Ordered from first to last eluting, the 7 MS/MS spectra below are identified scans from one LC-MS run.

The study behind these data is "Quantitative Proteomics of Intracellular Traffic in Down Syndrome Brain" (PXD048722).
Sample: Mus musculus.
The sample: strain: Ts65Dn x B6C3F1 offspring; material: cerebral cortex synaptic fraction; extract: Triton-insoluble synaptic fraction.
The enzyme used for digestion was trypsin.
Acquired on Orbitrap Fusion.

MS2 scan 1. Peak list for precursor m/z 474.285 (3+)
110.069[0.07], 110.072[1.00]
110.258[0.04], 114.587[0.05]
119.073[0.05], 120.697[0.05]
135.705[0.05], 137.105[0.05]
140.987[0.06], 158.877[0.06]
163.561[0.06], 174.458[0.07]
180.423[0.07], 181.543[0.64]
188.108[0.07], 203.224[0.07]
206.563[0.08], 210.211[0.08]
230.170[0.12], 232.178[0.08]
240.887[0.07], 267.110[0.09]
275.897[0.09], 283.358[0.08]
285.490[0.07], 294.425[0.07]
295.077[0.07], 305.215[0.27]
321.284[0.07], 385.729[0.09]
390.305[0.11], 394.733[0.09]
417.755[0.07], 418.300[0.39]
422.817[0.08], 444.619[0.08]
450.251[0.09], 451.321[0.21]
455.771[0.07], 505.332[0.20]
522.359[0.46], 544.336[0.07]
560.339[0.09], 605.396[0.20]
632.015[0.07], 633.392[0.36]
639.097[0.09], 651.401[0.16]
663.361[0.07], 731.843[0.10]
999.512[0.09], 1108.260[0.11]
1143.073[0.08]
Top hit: (+304.21)-ISQHEAK(+304.21)
How sure: 0.99
Theoretical neutral mass: 1419.8331 Da
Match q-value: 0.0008
Residues the ladder does not order: none
Peak identities: {"y1": 451.32, "y2": 522.36, "y3": 651.40, "y4^2": 394.73, "b1": 418.30, "b2": 505.33, "b3": 633.39, "b4^2": 385.73, "b5^2": 450.25, "a1": 390.31, "a3": 605.40, "internal-HE": 267.11, "imm H": 110.07, "whole tag": 305.22}

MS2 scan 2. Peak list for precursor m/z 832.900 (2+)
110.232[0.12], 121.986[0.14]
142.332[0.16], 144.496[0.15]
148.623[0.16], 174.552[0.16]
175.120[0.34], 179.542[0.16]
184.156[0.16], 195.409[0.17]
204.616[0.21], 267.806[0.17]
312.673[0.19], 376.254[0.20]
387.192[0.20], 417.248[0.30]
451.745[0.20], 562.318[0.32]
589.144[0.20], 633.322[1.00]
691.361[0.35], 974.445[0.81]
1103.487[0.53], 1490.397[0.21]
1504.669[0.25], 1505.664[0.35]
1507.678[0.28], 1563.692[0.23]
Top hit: (+304.21)-AADEPEDSELER
How sure: 0.99
Theoretical neutral mass: 1663.7862 Da
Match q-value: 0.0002
Protein's organism: Mus musculus
Residues the ladder does not order: A2-D3, P5-D7, S8-E9, L10-E11
Peak identities: {"y1": 175.12, "y3": 417.25, "y5": 633.32, "y8": 974.45, "y9": 1103.49, "b1": 376.25, "b3": 562.32, "b4": 691.36}

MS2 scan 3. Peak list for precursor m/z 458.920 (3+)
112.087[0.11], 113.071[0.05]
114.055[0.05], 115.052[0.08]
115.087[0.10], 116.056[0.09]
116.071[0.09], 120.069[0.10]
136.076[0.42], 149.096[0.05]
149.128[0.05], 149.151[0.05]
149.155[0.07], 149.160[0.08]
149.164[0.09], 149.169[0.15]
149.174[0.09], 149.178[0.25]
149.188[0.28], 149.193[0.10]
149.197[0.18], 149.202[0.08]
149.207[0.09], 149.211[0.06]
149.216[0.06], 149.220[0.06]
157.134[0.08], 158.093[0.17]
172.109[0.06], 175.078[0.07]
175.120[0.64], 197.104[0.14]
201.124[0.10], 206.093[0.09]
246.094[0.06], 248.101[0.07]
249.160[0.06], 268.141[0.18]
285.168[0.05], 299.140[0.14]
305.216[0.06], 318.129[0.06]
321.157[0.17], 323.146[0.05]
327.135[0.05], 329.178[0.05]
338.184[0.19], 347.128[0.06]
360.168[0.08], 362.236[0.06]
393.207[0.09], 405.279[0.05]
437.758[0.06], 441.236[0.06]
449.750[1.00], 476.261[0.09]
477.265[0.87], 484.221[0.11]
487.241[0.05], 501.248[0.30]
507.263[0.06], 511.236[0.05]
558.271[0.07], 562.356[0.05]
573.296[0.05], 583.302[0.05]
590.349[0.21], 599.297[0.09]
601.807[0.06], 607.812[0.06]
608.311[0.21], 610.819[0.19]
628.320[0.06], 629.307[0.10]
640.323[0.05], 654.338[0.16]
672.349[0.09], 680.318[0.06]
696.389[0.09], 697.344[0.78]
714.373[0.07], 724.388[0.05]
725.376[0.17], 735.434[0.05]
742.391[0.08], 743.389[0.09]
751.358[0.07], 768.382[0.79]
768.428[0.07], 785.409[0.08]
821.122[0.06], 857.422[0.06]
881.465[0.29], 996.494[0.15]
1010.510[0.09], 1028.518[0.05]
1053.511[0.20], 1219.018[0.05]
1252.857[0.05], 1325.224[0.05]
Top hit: (+304.21)-GDLAGRYYR
How sure: 0.99
Theoretical neutral mass: 1373.7376 Da
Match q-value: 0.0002
Protein's organism: Mus musculus
Residues the ladder does not order: none
Peak identities: {"y1": 175.12, "y2": 338.18, "y3": 501.25, "y4^2": 329.18, "y5": 714.37, "y6": 785.41, "y6^2": 393.21, "y7^2": 449.75, "y8^2": 507.26, "b1": 362.24, "b2": 477.27, "b3": 590.35, "b6^2": 437.76, "y1-NH3": 158.09, "y2-NH3": 321.16, "y3-NH3": 484.22, "y4-NH3": 640.32, "y5-NH3": 697.34, "y6-NH3": 768.38, "y7-NH3": 881.47, "y7-NH3^2": 441.24, "y8-NH3": 996.49, "a3": 562.36, "internal-AGR": 285.17, "internal-YY-CO": 299.14, "internal-YY": 327.14, "imm R-NH3": 112.09, "imm Y": 136.08, "whole tag": 305.22}

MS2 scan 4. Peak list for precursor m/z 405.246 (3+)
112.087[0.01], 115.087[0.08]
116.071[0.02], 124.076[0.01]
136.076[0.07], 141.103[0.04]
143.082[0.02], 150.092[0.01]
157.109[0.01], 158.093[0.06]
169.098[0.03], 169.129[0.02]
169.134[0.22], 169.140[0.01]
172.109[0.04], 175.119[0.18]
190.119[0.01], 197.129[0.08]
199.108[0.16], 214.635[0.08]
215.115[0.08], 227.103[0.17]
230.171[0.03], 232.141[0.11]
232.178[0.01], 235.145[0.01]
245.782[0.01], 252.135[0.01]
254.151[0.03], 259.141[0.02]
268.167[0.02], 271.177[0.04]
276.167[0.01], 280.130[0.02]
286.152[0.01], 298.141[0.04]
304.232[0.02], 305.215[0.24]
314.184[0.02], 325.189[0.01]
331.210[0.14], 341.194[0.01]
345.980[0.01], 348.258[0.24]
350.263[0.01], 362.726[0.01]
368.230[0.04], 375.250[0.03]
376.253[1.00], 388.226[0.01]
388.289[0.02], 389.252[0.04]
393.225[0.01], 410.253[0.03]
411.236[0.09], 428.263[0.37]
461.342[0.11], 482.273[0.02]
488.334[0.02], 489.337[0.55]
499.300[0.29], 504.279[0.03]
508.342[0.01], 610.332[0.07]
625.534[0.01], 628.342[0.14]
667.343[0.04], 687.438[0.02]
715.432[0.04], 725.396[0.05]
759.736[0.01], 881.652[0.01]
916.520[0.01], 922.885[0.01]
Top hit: (+304.21)-AIPEAPVGR
How sure: 0.99
Theoretical neutral mass: 1212.7151 Da
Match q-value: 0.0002
Protein's organism: Mus musculus
Residues the ladder does not order: none
Peak identities: {"y1": 175.12, "y2": 232.14, "y3": 331.21, "y4": 428.26, "y4^2": 214.64, "y5": 499.30, "y6": 628.34, "y7": 725.40, "b1": 376.25, "b2": 489.34, "b4": 715.43, "y1-H2O": 157.11, "y1-NH3": 158.09, "y2-NH3": 215.12, "y3-NH3": 314.18, "y4-H2O": 410.25, "y4-NH3": 411.24, "y5-NH3": 482.27, "y6-H2O": 610.33, "a1": 348.26, "a2": 461.34, "a4": 687.44, "internal-AP-CO": 141.10, "internal-AP": 169.10, "internal-PV-CO": 169.13, "internal-PV": 197.13, "internal-PE-CO": 199.11, "internal-PE": 227.10, "internal-PVG": 254.15, "internal-APV": 268.17, "internal-PEA-H2O": 280.13, "internal-PEA": 298.14, "internal-APVG": 325.19, "imm R-NH3": 112.09, "whole tag": 305.22}

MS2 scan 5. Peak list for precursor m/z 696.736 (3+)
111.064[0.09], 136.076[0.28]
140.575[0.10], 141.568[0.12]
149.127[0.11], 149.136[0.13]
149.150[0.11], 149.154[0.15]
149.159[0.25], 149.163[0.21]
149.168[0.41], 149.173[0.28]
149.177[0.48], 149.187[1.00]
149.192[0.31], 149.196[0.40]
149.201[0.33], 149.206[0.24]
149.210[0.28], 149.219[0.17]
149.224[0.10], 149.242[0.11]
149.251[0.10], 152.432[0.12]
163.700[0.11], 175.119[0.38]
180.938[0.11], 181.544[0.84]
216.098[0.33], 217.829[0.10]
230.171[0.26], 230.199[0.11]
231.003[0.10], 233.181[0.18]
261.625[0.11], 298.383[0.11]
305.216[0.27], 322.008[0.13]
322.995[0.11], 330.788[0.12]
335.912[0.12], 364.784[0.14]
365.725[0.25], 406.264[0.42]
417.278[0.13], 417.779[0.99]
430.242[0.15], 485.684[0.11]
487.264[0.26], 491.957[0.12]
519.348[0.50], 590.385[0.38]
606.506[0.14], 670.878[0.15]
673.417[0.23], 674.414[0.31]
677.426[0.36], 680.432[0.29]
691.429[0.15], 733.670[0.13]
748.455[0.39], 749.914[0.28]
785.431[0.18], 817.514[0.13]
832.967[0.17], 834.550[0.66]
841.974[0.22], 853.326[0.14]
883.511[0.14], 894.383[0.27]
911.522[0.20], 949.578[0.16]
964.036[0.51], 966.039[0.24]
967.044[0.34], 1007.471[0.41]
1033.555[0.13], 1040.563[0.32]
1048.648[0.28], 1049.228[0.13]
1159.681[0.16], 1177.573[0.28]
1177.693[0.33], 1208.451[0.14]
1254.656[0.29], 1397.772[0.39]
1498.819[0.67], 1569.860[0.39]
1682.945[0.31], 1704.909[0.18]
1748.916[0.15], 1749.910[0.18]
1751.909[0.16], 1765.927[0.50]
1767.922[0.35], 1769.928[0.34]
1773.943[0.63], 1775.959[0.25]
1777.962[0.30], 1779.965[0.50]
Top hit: (+304.21)-TLATGYEVDGGK(+304.21)LR
How sure: 0.99
Theoretical neutral mass: 2087.1872 Da
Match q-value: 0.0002
Protein's organism: Mus musculus
Residues the ladder does not order: G10-L13
Peak identities: {"y1": 175.12, "y5": 834.55, "y5^2": 417.78, "y6": 949.58, "y7": 1048.65, "y8": 1177.69, "y9^2": 670.88, "y10": 1397.77, "y11": 1498.82, "y11^2": 749.91, "y12": 1569.86, "y12^2": 785.43, "y13": 1682.95, "y13^2": 841.97, "b1": 406.26, "b2": 519.35, "b3": 590.39, "b4": 691.43, "b5": 748.46, "b6": 911.52, "b7": 1040.56, "b9": 1254.66, "y8-H2O": 1159.68, "y13-H2O^2": 832.97, "b4-H2O": 673.42, "imm Y": 136.08, "whole tag": 305.22}

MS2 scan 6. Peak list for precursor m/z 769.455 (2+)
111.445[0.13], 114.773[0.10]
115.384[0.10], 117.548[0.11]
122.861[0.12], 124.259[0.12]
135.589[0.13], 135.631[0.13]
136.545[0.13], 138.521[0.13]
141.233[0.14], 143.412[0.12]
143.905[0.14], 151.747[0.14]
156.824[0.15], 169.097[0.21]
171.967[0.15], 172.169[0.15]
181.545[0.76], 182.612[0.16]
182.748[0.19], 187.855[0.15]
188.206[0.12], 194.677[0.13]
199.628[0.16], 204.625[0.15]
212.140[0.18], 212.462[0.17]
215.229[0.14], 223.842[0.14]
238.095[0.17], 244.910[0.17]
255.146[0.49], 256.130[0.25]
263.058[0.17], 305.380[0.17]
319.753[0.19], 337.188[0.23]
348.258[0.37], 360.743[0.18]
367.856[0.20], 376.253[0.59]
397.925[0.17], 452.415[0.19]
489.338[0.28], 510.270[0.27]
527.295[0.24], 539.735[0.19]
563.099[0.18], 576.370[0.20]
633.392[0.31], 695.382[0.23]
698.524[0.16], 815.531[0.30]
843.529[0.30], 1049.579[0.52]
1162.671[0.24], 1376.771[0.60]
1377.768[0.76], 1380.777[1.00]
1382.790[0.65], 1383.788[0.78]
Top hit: (+304.21)-AISGPLPAPASPR
How sure: 0.99
Theoretical neutral mass: 1536.8949 Da
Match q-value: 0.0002
Protein's organism: Mus musculus
Residues the ladder does not order: P5-L6, P7-A8, P9-R13
Peak identities: {"y5": 527.30, "y7": 695.38, "y11": 1049.58, "y12": 1162.67, "b1": 376.25, "b2": 489.34, "b3": 576.37, "b4": 633.39, "b6": 843.53, "y2-NH3": 255.15, "y5-NH3": 510.27, "a1": 348.26, "a6": 815.53, "internal-PAS": 256.13, "internal-PAPA": 337.19}

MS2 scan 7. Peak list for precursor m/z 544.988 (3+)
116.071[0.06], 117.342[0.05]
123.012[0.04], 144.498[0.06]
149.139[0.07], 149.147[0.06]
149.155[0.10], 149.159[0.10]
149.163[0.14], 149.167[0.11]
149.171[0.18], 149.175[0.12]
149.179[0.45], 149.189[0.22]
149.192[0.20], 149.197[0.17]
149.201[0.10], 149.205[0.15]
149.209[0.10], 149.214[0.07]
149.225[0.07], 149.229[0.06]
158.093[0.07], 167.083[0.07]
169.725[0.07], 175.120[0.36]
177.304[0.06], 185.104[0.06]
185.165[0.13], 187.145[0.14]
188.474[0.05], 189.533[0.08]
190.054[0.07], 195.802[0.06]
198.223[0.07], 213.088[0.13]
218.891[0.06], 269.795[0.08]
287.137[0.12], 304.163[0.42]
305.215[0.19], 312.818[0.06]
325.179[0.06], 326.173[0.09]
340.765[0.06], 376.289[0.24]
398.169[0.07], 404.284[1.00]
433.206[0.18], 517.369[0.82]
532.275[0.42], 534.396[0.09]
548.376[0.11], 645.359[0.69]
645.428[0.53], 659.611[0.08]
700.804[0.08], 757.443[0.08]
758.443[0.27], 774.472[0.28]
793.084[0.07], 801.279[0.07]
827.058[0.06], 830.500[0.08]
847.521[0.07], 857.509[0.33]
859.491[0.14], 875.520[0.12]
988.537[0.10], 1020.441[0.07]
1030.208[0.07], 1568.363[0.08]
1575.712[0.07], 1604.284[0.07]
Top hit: (+304.21)-VLQETILVEER
How sure: 0.99
Theoretical neutral mass: 1631.9419 Da
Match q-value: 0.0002
Protein's organism: Mus musculus
Residues the ladder does not order: none
Peak identities: {"y1": 175.12, "y2": 304.16, "y3": 433.21, "y4": 532.28, "y5": 645.36, "y6": 758.44, "y7": 859.49, "y8": 988.54, "b1": 404.28, "b2": 517.37, "b3": 645.43, "b4": 774.47, "b5": 875.52, "y1-NH3": 158.09, "y2-NH3": 287.14, "b4-NH3": 757.44, "b5-H2O": 857.51, "a1": 376.29, "a5": 847.52, "whole tag": 305.22}